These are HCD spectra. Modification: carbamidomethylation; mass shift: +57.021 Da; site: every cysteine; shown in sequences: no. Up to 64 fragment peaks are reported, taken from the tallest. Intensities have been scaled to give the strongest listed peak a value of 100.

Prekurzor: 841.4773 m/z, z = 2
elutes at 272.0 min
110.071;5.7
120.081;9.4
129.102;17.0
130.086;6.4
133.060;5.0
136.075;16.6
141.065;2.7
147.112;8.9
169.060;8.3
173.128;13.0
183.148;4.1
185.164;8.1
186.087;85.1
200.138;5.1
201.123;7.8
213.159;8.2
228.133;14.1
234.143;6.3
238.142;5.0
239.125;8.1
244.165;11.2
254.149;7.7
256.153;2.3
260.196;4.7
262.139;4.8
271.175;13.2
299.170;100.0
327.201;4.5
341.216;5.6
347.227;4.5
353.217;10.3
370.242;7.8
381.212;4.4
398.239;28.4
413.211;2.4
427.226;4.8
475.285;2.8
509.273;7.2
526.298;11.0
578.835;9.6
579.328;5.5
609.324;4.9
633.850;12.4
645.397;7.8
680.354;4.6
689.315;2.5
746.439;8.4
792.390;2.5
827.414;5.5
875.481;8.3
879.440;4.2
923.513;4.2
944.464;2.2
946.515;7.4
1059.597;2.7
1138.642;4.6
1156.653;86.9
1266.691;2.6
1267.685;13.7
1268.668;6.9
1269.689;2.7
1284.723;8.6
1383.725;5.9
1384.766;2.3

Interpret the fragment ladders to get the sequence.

The precursor, m/z 841.4773 with charge state 2+, has neutral mass 1680.940 Da.

y series, read from the C-terminus, beginning at water plus a proton (19.018):
y1 147.112: +128.094 = K
y2 234.143: +87.031 = S
y3 347.227: +113.084 = L/I
y4 475.285: +128.058 = Q
y6 645.397: +170.112 = tentatively A + V, or G + L/I, order unknown
y7 746.439: +101.042 = T
y8 875.481: +129.042 = E
y9 946.515: +71.034 = A
y10 1059.597: +113.082 = L/I
y11 1156.653: +97.056 = P
y12 1284.723: +128.070 = Q
MH+ - last y ion: 397.22 = a stretch that the mass alone does not identify

Reading from the N-terminal end, the b series starts at a proton (1.007):
b2 186.087: +185.080 = tentatively A + N, or G + Q, order unknown
b3 299.170: +113.083 = L/I
b4 398.239: +99.069 = V
b5 526.298: +128.059 = Q

Result: <185.080>LVQPLAET<170.112>QLSK, incomplete where a mass is shown. Each L may be isoleucine.

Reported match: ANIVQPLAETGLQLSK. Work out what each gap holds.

AN weighs 185.080, for the gap of 185.080.
GL weighs 170.106, for the gap of 170.112.
Whole peptide: calculated 1680.941 Da, measured 1680.940.

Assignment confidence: 99%
What each peak is: 299.170 -> b3; 1156.653 -> y11; 186.087 -> b2; 398.239 -> b4; 129.102 -> y1-H2O; 228.133 -> int(NI); 1267.685 -> y12-NH3; 271.175 -> a3; 173.128 -> int(LS-CO); 633.850 -> y12-H2O++; 526.298 -> b5; 578.835 -> y11++; 147.112 -> y1; 1284.723 -> y12; 746.439 -> y7; 169.060 -> b2-NH3; 875.481 -> y8; 213.159 -> int(IV); 185.164 -> int(IV-CO); 645.397 -> y6; 201.123 -> int(LS); 370.242 -> a4; 946.515 -> y9; 509.273 -> b5-NH3; 130.086 -> y1-NH3; 234.143 -> y2; 341.216 -> int(IVQ); 200.138 -> int(NI-CO); 1138.642 -> y11-H2O; 327.201 -> int(NIV); 347.227 -> y3; 381.212 -> b4-NH3; 475.285 -> y4; 1059.597 -> y10; 1266.691 -> y12-H2O